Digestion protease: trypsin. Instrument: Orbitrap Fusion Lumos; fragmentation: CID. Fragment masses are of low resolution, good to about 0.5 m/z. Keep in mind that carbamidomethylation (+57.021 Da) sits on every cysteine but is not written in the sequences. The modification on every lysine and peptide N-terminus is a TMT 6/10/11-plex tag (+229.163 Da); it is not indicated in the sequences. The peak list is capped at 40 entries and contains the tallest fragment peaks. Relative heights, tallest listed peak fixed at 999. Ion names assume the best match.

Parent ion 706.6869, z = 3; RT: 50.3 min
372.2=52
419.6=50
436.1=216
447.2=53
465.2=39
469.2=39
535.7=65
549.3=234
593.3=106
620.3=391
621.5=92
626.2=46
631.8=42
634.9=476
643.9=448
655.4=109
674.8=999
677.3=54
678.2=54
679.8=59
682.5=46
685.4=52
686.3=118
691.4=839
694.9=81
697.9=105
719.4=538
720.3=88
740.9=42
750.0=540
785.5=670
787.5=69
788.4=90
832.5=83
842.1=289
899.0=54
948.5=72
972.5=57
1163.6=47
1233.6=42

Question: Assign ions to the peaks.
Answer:
436.1	y3
535.7	b8(2+)
549.3	y4
593.3	b9(2+)
620.3	y5
621.5	y5 iso1
631.8	y11(2+)
634.9	b10-H2O(2+)
643.9	b10(2+)
655.4	b4
674.8	y12(2+)
691.4	b11-H2O(2+)
719.4	y6
720.3	y6 iso1
740.9	b12-H2O(2+)
750.0	b12(2+)
785.5	b13(2+)
832.5	y7
842.1	b14(2+)
899.0	b15(2+)
972.5	b16(2+)
1163.6	y10

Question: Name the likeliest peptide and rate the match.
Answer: HSNSNSVDDTIVALNM(+15.99)R
Match confidence: confident, 99%

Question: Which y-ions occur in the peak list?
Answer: y3, y4, y5, y6, y7, y10, y11 and y12.

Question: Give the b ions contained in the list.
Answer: b4, b8, b9, b10, b12, b13, b14, b15 and b16.

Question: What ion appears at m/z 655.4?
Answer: The ion observed at m/z 655.4 is b4. It represents the first 4 residues (HSNS), charge 1+.

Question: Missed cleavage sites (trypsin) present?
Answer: Zero missed sites.